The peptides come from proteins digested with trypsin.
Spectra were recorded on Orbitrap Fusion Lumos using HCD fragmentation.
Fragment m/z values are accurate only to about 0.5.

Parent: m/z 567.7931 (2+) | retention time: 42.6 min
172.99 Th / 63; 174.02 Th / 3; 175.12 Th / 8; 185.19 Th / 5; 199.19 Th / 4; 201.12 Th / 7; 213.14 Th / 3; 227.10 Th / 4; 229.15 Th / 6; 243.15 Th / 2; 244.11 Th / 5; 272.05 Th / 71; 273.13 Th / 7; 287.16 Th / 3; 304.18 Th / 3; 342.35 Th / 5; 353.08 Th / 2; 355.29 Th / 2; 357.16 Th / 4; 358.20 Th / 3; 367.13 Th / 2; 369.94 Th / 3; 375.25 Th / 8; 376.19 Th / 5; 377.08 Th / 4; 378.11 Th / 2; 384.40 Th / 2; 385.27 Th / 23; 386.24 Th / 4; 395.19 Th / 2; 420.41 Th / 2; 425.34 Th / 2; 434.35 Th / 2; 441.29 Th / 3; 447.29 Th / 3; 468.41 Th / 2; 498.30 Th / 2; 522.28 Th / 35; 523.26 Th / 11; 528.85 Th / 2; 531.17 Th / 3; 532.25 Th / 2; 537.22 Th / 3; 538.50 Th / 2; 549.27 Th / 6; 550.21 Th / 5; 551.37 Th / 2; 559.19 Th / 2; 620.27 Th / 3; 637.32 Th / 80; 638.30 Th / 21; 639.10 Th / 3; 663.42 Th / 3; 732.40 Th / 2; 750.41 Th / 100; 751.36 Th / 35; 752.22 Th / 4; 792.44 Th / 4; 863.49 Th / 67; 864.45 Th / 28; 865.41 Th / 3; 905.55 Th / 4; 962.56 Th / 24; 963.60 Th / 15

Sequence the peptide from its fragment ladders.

A precursor at m/z 567.7931 with charge 2+ means a neutral mass of 1133.572 Da.

y ladder, starting at 19.018 for water plus a proton, read from the C-terminus:
y1 175.12: +156.10 = R
y2 304.18: +129.06 = E
y3 375.25: +71.07 = A
y4 522.28: +147.03 = F
y5 637.32: +115.04 = D
y6 750.41: +113.09 = L/I
y7 863.49: +113.08 = L/I
y8 962.56: +99.07 = V
MH+ minus the last y ion: 172.02 = perhaps A + T, or D + G (order unknown)

b series, N-terminal end first, starting from the mass of a proton (1.007):
b(n) 172.99: +171.98 = perhaps A + T, or D + G (order unknown)
b(n) 272.05: +99.06 = V
b(n) 385.27: +113.22 = L/I
b(n) 498.30: +113.03 = L/I

That gives <171.98>VLLDFAER; these steps do not settle the rest. L = Leu or Ile.

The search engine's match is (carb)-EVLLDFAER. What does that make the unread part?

The gap of 171.98 is (carb)-E, calculated 172.048.
Whole peptide: calculated 1133.572 Da, measured 1133.572.

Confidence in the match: 90%
Assigned peaks: 175.12 is y1 | 304.18 is y2 | 375.25 is y3 | 522.28 is y4 | 637.32 is y5 | 750.41 is y6 | 863.49 is y7 | 962.56 is y8 | 172.99 is b1 | 272.05 is b2 | 385.27 is b3 | 498.30 is b4 | 287.16 is y2-17 | 620.27 is y5-17 | 244.11 is a2 | 386.24 is b3 iso1 | 523.26 is y4 iso1 | 638.30 is y5 iso1 | 751.36 is y6 iso1 | 864.45 is y7 iso1 | 963.60 is y8 iso1